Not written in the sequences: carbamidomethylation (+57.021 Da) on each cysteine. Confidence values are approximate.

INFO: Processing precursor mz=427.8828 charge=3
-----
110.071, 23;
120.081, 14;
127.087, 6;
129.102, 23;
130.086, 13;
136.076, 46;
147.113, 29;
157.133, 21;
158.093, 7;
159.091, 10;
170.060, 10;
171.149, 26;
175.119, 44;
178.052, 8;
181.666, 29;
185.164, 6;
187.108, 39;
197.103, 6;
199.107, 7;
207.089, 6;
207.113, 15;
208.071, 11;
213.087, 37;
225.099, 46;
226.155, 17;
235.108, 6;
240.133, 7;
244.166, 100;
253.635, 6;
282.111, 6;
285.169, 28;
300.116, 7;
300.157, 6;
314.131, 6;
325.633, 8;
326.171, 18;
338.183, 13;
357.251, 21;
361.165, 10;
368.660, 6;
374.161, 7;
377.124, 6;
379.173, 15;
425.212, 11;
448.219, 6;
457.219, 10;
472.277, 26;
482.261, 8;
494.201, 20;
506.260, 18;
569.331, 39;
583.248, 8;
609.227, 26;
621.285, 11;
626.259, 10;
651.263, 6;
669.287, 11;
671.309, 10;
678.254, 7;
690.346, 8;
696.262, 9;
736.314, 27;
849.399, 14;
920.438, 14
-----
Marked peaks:
y1 175.119
y4 506.260
y4^2 253.635
y5 621.285
y6 736.314
y6^2 368.660
y7 849.399
y8 920.438
y1-17 158.093
a2 171.149
internal AID 300.157
imm H 110.071
imm Y 136.076
Top hit: VVYAIDDGHHR
Match probability: 99%
Close rivals: n/a
Monoisotopic mass: 1280.6262 Da
Precursor mass error: +0.3 ppm
Matched intensity: 23%
Protein match: Toxin RelE (relE, O50461)
Taxon: Mycobacterium tuberculosis
Measured neutral mass: 1280.627 Da
Order not fixed by the main ion series: V1-Y3, G8-H10

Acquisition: Species of origin: Mycobacterium tuberculosis H37Rv. Digestion: trypsin. Mass spectrometer used: Orbitrap Eclipse.